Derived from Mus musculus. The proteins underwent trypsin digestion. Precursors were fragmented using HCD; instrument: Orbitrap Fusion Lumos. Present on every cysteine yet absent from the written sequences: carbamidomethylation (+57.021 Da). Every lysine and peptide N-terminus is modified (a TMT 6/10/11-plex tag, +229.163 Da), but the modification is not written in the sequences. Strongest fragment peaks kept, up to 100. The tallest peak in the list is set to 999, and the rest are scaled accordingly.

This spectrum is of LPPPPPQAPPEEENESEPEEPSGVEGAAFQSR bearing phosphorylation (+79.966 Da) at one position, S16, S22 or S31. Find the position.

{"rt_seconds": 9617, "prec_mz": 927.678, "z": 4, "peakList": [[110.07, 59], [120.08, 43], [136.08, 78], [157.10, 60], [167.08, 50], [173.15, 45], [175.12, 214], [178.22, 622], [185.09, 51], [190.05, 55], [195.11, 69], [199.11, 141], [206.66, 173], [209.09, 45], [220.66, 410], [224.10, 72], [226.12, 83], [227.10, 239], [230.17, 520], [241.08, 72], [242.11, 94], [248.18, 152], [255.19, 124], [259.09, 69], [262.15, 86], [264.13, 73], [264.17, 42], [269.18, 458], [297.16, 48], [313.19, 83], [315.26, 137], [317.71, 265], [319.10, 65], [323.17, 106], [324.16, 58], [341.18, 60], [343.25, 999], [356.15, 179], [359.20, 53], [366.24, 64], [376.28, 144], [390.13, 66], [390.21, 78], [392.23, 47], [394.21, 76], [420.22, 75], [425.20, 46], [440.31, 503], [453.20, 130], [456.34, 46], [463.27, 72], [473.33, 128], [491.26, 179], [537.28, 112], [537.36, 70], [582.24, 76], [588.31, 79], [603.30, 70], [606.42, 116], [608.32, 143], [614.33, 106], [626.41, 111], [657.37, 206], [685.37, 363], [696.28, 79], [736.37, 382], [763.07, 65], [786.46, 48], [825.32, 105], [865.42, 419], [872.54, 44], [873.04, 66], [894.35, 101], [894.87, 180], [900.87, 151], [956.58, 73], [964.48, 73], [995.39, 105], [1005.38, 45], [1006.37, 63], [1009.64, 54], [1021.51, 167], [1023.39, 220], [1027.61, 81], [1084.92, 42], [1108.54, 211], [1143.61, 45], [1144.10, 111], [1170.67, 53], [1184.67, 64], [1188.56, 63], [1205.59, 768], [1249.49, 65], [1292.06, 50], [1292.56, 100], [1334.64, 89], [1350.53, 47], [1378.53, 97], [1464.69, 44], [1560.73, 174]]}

The ions y_11 at 1108.54, y_12 at 1205.59 and y_15 at 1560.73 fit S16 and not S22. Agreement with y_7 at 736.37, y_8 at 865.42 and y_12 at 1205.59 is found for S16 but not for S31. Result: site S16, LPPPPPQAPPEEENES[Phospho]EPEEPSGVEGAAFQSR.

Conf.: 99%
Peak annotations:
- y_1, 175.12
- y_2, 262.15
- y_3, 390.21
- y_4, 537.28
- y_5, 608.32
- y_7, 736.37
- y_8, 865.42
- y_9, 964.48
- y_10, 1021.51
- y_11, 1108.54
- y_12, 1205.59
- y_12^2, 603.30
- y_13, 1334.64
- y_15, 1560.73
- b_1, 343.25
- b_2, 440.31
- b_3, 537.36
- b_7, 956.58
- b_8, 1027.61
- y_12-17, 1188.56
- y_24-98^2, 1292.06
- a_1, 315.26
- internal-PSG-18, 224.10
- internal-PSG, 242.11
- internal-PQA, 297.16
- internal-PPQ, 323.17
- internal-PPE, 324.16
- internal-PSGV, 341.18
- internal-PEE, 356.15
- internal-PPQA, 394.21
- internal-PPPQ, 420.22
- internal-PPEE, 453.20
- internal-PPPQA, 491.26
- internal-PPEEE, 582.24
- internal-PPPPQA, 588.31
- internal-PPPPPQ, 614.33
- internal-PPEEEN, 696.28
- imm(F), 120.08
- intact tag, 230.17
- y_24-98^2+i, 1292.56